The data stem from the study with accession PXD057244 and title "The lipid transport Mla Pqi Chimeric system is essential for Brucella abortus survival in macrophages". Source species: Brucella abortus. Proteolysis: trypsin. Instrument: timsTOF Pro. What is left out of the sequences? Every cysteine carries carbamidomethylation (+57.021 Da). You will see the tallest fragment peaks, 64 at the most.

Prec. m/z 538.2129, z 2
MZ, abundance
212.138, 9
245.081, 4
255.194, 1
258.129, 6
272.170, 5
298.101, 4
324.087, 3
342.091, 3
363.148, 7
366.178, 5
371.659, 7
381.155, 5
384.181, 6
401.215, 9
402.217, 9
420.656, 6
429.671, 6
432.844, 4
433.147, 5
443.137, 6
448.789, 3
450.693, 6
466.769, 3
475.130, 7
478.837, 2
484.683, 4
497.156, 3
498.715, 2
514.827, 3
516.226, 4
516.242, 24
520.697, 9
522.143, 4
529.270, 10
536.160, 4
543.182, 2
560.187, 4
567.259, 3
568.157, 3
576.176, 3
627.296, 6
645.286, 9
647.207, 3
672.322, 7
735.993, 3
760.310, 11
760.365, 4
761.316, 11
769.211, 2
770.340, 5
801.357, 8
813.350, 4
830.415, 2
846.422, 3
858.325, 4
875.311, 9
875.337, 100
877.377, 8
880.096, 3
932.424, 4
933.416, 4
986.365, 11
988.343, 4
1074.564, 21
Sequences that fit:
* AEDDEDEPR [0.99]
Mods: none
Precursor mass error: +1.0 ppm
Explained intensity: 41%
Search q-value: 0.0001
Protein: Ribonuclease E (rne, Q57DJ7)
Species: Brucella abortus
Measured neutral mass: 1074.411 Da
Stretches of unproven order: A1-E2, P8-R9
Annotation:
272.170  y2+
298.101  b3-H2O+
371.659  y6-H2O++
401.215  y3+
475.130  int DDED
516.242  y4+
560.187  b5+
645.286  y5+
760.310  y6+
875.337  y7+
986.365  y8-H2O+